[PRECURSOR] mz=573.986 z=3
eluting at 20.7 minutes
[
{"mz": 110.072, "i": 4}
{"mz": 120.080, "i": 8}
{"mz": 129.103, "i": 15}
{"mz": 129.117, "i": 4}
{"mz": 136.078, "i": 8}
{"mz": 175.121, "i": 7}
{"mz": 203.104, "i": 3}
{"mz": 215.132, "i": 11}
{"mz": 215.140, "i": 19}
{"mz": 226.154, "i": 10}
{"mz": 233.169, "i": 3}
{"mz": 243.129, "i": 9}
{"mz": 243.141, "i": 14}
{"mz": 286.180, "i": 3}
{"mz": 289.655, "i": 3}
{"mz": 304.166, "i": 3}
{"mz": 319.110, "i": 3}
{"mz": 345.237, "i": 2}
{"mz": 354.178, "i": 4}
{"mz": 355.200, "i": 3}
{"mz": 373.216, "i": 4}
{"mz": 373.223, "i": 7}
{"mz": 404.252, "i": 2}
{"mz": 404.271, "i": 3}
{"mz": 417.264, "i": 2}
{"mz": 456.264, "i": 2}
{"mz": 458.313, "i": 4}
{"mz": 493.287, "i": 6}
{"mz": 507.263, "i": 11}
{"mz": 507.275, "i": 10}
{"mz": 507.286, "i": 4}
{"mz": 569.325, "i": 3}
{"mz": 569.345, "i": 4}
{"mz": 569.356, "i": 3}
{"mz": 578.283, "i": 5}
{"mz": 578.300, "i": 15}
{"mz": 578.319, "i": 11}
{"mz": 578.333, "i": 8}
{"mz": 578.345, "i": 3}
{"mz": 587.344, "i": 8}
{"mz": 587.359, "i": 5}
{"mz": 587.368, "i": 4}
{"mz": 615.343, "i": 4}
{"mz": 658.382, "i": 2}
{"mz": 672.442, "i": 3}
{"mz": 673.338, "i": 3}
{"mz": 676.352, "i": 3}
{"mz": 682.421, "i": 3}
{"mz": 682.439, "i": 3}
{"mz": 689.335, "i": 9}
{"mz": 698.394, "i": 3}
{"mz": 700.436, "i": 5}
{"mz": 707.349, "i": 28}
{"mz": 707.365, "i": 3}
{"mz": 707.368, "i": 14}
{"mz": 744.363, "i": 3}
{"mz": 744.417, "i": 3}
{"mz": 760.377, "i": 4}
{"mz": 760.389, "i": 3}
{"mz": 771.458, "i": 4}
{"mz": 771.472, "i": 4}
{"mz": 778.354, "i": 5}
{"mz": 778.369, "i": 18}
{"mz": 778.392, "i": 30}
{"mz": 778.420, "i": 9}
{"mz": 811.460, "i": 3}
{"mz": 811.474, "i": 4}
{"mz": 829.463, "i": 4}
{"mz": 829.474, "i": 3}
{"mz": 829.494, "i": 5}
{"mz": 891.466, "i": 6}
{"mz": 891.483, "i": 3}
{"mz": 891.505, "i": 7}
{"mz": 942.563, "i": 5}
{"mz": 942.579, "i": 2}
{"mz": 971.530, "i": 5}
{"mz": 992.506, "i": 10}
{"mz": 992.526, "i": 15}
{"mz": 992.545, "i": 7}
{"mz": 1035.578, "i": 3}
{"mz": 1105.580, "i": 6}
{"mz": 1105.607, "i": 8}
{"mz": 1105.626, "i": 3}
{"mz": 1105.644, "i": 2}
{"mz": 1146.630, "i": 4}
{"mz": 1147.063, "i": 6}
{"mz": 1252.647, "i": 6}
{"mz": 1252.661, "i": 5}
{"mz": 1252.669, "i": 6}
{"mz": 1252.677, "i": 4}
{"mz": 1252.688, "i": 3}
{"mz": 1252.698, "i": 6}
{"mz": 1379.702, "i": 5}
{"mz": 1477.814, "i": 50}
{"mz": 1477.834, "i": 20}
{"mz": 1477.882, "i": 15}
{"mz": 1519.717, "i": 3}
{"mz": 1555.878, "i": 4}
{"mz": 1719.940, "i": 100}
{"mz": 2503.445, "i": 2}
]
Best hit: LEPKFITLAEACTKR
Confidence: 99%
Chemical formula: C77H130N20O22S; Share of listed intensity explained: 45%; Organism: Homo sapiens
Marked peaks:
175.12: y1
507.28: y4
578.30: y5
289.66: y5++
707.35: y6
354.18: y6++
778.39: y7
891.47: y8
992.53: y9
1105.61: y10
1252.67: y11
1477.81: y13
615.34: b5
829.47: b7
942.56: b8
689.34: y6-H2O
760.38: y7-H2O
811.47: b7-H2O
215.14: a2
1719.94: prec
373.22: internal PKF
700.44: internal PKFITL
120.08: Imm-F

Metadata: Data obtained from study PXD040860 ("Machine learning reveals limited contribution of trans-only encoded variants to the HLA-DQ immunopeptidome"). Material from Homo sapiens was analysed. HLA-DQ-bound peptides were purified with an HLA-DQ-specific antibody from 16 HLA-homozygous B lymphoblastoid cell lines covering 14 frequent HLA-DQ molecules. The data were used to train and evaluate a peptide presentation predictor and to test whether trans-only HLA-DQ alpha/beta variants contribute to the HLA-DQ immunopeptidome. Each cell line's eluate was fractionated by reversed-phase HPLC, and each fraction was run separately. Experimental condition: run type: fraction series; strain: IHW09090; material: HLA-homozygous B lymphoblastoid cells; medium: RPMI with 15% fetal bovine serum and sodium pyruvate; extract: HLA-DQ-bound peptides (SPVL3 antibody affinity eluate); fraction: RP-HPLC fraction 23. Note that the peptides were measured with no protease digestion. Mass spectrometer: TripleTOF 5600.